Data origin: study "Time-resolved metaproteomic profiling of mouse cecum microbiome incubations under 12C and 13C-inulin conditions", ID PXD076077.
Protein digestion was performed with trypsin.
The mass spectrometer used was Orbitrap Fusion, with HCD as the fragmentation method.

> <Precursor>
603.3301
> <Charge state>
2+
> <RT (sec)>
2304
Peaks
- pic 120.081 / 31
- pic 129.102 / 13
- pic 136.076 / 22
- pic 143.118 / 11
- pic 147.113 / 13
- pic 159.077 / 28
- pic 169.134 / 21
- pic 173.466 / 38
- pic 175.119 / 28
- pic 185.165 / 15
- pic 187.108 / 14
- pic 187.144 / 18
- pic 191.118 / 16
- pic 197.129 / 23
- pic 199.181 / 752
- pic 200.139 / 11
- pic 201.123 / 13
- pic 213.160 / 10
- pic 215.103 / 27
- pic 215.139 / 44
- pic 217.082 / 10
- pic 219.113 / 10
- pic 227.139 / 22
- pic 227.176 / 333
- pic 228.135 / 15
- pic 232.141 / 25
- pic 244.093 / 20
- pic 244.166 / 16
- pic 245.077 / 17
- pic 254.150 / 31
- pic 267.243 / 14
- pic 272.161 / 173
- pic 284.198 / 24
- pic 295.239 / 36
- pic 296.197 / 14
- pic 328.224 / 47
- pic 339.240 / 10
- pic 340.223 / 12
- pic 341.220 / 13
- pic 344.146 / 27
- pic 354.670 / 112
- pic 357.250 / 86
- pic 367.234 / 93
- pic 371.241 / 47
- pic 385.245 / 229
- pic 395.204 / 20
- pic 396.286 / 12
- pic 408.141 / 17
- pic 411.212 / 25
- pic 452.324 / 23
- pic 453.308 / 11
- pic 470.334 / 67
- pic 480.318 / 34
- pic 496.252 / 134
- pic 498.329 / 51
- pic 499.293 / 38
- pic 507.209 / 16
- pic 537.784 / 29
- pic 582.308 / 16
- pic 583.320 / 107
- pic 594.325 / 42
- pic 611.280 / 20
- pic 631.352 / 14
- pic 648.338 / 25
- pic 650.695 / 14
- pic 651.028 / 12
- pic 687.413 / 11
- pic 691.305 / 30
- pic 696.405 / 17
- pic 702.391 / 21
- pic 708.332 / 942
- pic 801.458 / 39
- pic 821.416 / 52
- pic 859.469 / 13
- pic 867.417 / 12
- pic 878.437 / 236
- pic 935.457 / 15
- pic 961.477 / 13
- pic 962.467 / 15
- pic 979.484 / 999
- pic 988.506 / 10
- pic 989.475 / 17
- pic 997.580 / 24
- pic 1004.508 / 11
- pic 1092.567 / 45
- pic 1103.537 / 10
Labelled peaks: y1+ +R at 175.119 | y2+ +G at 232.141 | y3+ +Y at 395.204 | y4+ +T at 496.252 | y5+ +D at 611.280 | y6+ +P at 708.332 | y6++ at 354.670 | y7+ +L at 821.416 | y7++ at 411.212 | y8+ +G at 878.437 | y9+ +T at 979.484 | y10+ +I at 1092.567 | b2+ +II at 227.176 | b3+ +T at 328.224 | b4+ +G at 385.245 | b5+ +L at 498.329 | y6-NH3+ at 691.305 | y9-H2O+ at 961.477 | y9-NH3+ at 962.467 | y10-H2O++ at 537.784 | b4-H2O+ at 367.234 | b5-H2O+ at 480.318 | a2+ at 199.181 | a4+ at 357.250 | a5+ at 470.334 | p-H2O++ at 594.325 | int(TG) at 159.077 | int(IT-CO) at 187.144 | int(IT-H2O) at 197.129 | int(IT) at 215.139 | int(DT) at 217.082 | int(ITG-H2O) at 254.150 | int(ITG) at 272.161 | imm(Y) at 136.076
Top hit: IITGLPDTYGR (50%); ILTGLPDTYGR (50%)
Measured neutral mass: 1204.646 Da